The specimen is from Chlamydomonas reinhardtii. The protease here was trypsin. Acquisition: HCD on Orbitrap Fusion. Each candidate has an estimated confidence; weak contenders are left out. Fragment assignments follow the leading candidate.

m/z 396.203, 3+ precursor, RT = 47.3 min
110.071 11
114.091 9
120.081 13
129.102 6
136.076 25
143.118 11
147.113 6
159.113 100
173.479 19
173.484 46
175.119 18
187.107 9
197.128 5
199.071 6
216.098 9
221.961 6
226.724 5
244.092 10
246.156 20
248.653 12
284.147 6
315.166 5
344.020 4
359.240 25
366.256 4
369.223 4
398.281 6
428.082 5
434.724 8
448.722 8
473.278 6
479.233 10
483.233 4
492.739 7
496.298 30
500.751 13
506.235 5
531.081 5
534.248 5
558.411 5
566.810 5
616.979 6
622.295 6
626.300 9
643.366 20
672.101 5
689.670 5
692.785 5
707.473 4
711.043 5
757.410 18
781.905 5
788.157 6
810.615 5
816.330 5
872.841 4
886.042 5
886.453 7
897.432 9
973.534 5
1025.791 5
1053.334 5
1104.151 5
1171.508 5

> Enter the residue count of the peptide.
Peptide length = 10 residues.

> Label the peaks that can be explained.
175.119 y1 +R
246.156 y2 +A
359.240 y3 +I
496.298 y4 +H
248.653 y4^2
643.366 y5 +F
757.410 y6 +N
886.453 y7 +E
500.751 y8^2 +N
187.107 b2 +SV
434.724 y7-H2O^2
159.113 a2
216.098 int NE-CO
244.092 int NE
110.071 imm H
120.081 imm F

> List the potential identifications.
- SVNENFHIAR - almost certain, 99%

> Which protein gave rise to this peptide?
Phosphodiesterase (CHLRE_13g603000v5, A0A2K3D180), residues 240 to 249.

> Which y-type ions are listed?
y1, y2, y3, y4, y5, y6, y7 and y8.

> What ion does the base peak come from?
m/z 159.113: a2, the first 2 residues (SV), charge 1+, minus CO.